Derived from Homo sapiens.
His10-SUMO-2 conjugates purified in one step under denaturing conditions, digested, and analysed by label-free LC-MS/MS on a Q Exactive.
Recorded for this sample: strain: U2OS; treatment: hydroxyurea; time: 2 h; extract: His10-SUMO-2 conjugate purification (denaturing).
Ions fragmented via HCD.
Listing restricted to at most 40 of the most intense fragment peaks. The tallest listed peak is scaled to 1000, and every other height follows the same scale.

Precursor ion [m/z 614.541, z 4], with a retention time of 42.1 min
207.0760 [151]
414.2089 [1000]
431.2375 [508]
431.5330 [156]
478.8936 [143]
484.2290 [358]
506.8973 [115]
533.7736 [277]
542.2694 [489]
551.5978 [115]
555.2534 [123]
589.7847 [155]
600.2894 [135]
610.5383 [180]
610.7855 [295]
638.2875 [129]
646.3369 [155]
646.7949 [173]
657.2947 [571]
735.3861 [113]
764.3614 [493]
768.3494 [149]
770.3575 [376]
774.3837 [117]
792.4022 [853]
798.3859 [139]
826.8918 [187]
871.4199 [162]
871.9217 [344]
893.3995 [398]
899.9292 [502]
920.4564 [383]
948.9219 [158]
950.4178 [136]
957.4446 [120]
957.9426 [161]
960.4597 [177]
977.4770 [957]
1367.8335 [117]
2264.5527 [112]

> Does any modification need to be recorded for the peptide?
Yes, it is modified: deamidation on N6.

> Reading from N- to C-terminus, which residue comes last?
Glutamine, Q.

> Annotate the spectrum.
735.3861 = y6, 792.4022 = y7, 920.4564 = y8, 977.4770 = y9, 871.4199 = y16 2+, 899.9292 = y17 2+, 600.2894 = y17 3+, 957.4446 = y18 2+, 414.2089 = b4, 542.2694 = b5, 657.2947 = b6, 646.7949 = b13 2+, 431.5330 = b13 3+, 768.3494 = b15 2+, 555.2534 = b16 3+, 770.3575 = b22 3+, 774.3837 = y7-H2O, 960.4597 = y9-NH3, 948.9219 = y18-NH3 2+, 638.2875 = b13-NH3 2+, 957.9426 = y18 2+ isotope

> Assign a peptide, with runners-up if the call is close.
RAADQN[+0.9840]GGGGRHNWGQGFRLGDQ, probability 99%

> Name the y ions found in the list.
y6, y7, y8, y9, y16, y17 and y18.

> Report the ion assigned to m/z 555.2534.
The signal at m/z 555.2534 corresponds to b16 3+, namely the first 16 residues (RAADQNGGGGRHNWGQ), charge 3+.